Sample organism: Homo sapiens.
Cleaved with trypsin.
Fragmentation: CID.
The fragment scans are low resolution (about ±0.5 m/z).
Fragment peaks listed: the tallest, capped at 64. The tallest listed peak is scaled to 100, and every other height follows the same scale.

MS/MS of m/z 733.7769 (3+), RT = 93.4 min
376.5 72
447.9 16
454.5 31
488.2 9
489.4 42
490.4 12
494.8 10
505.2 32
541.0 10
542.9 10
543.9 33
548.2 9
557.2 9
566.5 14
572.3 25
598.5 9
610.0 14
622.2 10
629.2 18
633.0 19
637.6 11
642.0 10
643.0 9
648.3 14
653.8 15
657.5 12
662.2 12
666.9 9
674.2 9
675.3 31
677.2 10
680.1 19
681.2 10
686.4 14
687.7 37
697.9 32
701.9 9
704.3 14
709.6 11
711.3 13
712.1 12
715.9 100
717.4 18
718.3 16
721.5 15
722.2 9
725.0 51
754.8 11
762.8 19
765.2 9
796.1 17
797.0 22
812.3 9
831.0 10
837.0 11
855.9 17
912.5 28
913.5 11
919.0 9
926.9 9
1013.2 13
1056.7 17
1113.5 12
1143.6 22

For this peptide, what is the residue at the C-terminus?
Lysine (K).

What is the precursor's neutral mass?
2198.309 Da, found by subtracting 1.00728 from the m/z and multiplying the difference by 3.

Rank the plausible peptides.
[TMT6plex]-IIAAITLMGPQWWLK[TMT6plex] [near certain, 99%]

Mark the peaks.
  376.5 y1
  454.5 b7-H2O++
  489.4 y2
  490.4 y2 isotope
  543.9 y6++
  572.3 y7++
  598.5 b4
  657.5 y3-H2O
  675.3 y3
  837.0 y12++
  912.5 b14++
  1056.7 b8
  1143.6 y7

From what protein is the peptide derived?
E3 ubiquitin-protein ligase MARCHF6 (MARCHF6, O60337), residues 772 to 786.

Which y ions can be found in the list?
y1, y2, y3, y6, y7 and y12.

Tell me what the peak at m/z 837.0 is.
The signal at m/z 837.0 is annotated y12++: the last 12 residues (AITLMGPQWWLK), charge 2+.

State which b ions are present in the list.
b4, b8 and b14.